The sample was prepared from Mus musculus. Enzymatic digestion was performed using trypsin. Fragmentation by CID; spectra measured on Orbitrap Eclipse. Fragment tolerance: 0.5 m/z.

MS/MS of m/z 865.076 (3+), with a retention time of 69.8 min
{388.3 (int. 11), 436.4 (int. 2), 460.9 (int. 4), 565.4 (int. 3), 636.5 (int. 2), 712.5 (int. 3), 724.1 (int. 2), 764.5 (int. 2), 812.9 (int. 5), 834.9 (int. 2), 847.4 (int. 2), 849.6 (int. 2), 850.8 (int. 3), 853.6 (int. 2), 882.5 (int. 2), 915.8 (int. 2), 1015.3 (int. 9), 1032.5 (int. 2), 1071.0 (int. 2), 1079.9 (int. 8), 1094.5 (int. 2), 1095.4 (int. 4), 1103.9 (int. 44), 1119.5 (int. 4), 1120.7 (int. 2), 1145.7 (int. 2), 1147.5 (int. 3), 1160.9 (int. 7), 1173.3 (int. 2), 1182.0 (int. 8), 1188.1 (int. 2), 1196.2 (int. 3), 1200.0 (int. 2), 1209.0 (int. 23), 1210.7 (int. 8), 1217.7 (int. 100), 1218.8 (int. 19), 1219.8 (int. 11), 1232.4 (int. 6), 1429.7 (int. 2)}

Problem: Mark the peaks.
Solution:
388.3 y3+
460.9 y7++
847.4 y14++
1015.3 y17++
1079.9 y18++
565.4 b2+
712.5 b3+
1147.5 b7+
1103.9 b16++
1160.9 b17++
1217.7 y10-H2O+
1094.5 b16-H2O++
1218.8 y10-H2O+ isotope

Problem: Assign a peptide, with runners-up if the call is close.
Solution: (tmtpro)-MEFTSSC(cam)PNVSERNFDNVR (99%)

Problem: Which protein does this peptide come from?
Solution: Beta-crystallin A1 (Cryba1, P02525), residues 29 to 47.

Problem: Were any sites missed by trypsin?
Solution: Cleavage did not occur after R13; the total is 1.

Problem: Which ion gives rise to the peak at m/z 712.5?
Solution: Identity of m/z 712.5: b3+ - the first 3 residues (MEF), charge 1+.